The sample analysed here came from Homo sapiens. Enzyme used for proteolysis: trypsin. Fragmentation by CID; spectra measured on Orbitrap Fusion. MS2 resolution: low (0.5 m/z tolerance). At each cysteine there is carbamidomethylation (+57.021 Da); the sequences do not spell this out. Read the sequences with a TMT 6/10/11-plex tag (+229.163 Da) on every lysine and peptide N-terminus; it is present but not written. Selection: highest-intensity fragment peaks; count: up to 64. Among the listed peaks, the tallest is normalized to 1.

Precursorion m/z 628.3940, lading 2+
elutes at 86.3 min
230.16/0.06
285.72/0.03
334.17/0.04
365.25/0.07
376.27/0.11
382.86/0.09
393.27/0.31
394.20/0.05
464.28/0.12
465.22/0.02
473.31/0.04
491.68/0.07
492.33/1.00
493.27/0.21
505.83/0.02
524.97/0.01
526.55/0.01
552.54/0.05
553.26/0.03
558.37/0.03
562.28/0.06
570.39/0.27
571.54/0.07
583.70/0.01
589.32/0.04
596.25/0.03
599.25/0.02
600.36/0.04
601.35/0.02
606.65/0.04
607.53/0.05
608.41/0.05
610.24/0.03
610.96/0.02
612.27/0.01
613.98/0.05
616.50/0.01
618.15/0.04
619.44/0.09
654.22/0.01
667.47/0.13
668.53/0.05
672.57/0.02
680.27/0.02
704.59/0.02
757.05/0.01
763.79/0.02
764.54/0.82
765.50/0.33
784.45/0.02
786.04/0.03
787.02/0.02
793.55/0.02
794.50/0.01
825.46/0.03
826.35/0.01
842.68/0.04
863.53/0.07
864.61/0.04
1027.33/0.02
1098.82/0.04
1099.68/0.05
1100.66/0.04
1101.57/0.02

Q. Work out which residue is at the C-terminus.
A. It is lysine (K).

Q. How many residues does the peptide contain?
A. Its length is 7 residues.

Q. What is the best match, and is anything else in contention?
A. YVPPPPK
Posterior probability: 99%

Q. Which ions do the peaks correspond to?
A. 492.33: b2+, 764.54: y5+, 765.50: y5+ 13C, 393.27: b1+, 570.39: y3+, 493.27: b2+ 13C, 667.47: y4+, 464.28: a2+, 376.27: y1+, 619.44: p-H2O++, 382.86: y5++, 365.25: a1+, 571.54: y3+ 13C, 863.53: y6+, 394.20: b1+ 13C, 473.31: y2+, 589.32: b3+, 864.61: y6+ 13C